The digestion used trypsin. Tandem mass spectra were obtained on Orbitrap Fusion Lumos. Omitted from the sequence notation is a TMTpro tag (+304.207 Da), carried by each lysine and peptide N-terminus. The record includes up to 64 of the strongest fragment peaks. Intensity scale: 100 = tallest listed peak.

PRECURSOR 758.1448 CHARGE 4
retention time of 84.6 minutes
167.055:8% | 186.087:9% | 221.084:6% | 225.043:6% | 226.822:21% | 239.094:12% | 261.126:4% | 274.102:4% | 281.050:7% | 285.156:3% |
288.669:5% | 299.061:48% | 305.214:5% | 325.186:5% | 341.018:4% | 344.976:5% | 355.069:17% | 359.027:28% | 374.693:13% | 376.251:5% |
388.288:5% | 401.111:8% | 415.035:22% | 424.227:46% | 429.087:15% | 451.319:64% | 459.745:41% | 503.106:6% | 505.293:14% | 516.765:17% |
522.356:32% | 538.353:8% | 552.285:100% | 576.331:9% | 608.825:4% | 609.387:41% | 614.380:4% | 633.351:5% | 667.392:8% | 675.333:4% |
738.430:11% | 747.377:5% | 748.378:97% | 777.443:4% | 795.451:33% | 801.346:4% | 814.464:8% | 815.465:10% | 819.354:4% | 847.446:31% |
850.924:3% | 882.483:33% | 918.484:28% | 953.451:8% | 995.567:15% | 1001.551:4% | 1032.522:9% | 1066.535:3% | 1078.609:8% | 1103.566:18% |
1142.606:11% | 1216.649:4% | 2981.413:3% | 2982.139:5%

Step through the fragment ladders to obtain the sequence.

A neutral mass of 3028.550 Da follows from the precursor at m/z 758.1448 with charge 4+.

y series, read from the C-terminus, beginning at water plus a proton (19.018):
y1 451.319: +432.301 = K(+304.21)
y2 522.356: +71.037 = A
y3 609.387: +87.031 = S
y4 738.430: +129.043 = E
y5 795.451: +57.021 = G
y6 882.483: +87.032 = S
y7 995.567: +113.084 = L/I
y8 1142.606: +147.039 = M(+15.99)
Going from the last y ion to the whole peptide (MH+): 1886.95 = an unresolved gap

b series from the N-terminal end, starting value H+ (1.007):
b1 376.251: +375.244 = A with the terminal +304.21
b2 505.293: +129.042 = E
b3 576.331: +71.038 = A
b4 633.351: +57.020 = G
b5 748.378: +115.027 = D
b6 847.446: +99.068 = V
b7 918.484: +71.038 = A
b8 1032.522: +114.038 = N
b9 1103.566: +71.044 = A
b10 1216.649: +113.083 = L/I

b 1216.649 plus y 1142.606 differs from the neutral mass plus two protons by 671.31 = an unresolved gap

From these steps alone: AEAGDVANAL[671.31 Da]M(ox)LSGESAK. L is written for L/I.

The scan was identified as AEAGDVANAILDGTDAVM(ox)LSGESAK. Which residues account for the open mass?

671.31 Da is LDGTDAV, whose residues add up to 671.313.
Calculated mass 3028.552 Da; observed 3028.550 Da.

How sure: near certain
Matched peaks:
m/z 186.087: int. AN
m/z 261.126: int. M(ox)L
m/z 274.102: int. DGT
m/z 285.156: int. VAN
m/z 305.214: tag ion
m/z 376.251: b1
m/z 451.319: y1
m/z 505.293: b2
m/z 522.356: y2
m/z 576.331: b3
m/z 609.387: y3
m/z 633.351: b4
m/z 738.430: y4
m/z 748.378: b5
m/z 777.443: y5-H2O
m/z 795.451: y5
m/z 847.446: b6
m/z 850.924: y14++
m/z 882.483: y6
m/z 918.484: b7
m/z 995.567: y7
m/z 1032.522: b8
m/z 1078.609: y8-CH4SO
m/z 1103.566: b9
m/z 1142.606: y8
m/z 1216.649: b10